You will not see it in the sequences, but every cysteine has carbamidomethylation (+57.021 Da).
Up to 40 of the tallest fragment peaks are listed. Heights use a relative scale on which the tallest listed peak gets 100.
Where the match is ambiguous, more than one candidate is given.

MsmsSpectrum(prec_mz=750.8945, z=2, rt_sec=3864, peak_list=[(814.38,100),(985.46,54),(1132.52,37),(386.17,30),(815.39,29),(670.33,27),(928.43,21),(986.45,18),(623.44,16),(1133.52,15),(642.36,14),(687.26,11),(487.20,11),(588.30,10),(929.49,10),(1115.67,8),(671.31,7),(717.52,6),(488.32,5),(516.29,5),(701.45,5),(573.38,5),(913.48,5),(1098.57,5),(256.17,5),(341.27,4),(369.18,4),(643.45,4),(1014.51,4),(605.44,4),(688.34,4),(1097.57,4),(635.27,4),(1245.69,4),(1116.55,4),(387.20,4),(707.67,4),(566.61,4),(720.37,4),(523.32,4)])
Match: VGVIFGNPETTPGGR (99%)
PTMs: none
Elemental formula: C66H105N19O21
Calculated mass: 1499.7732 Da
Error: +0.8 ppm
Explained intensity: 89%
Bond coverage: 9 of 14
Protein match: Protein RecA (recA, Q602A9)
Species: Mesomycoplasma hyopneumoniae
Interpreted peaks: 386.17 (y4); 487.20 (y5); 588.30 (y6); 814.38 (y8); 928.43 (y9); 985.46 (y10); 1132.52 (y11); 1245.69 (y12); 623.44 (y12++); 701.45 (y14++); 256.17 (b3); 516.29 (b5); 573.38 (b6); 687.26 (b7); 913.48 (b9); 1014.51 (b10); 1115.67 (b11); 670.33 (b7-NH3); 1097.57 (b11-H2O); 1098.57 (b11-NH3); 341.27 (a4); 387.20 (y4 iso1); 671.31 (b7-NH3 iso1); 688.34 (b7 iso1); 815.39 (y8 iso1); 929.49 (y9 iso1); 986.45 (y10 iso1); 1116.55 (b11 iso1); 1133.52 (y11 iso1)

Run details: The study's record names Mesomycoplasma hyopneumoniae 232 and Mycoplasma feriruminatoris. Sample details: strain: 232; material: cells; medium: Hayflick medium without glucose with 0.5% sodium pyruvate; time: 48 h growth. The protease here was trypsin. Fragmentation: CID; instrument: LTQ Orbitrap Velos. Low-resolution MS/MS; allow 0.5 m/z on fragment masses.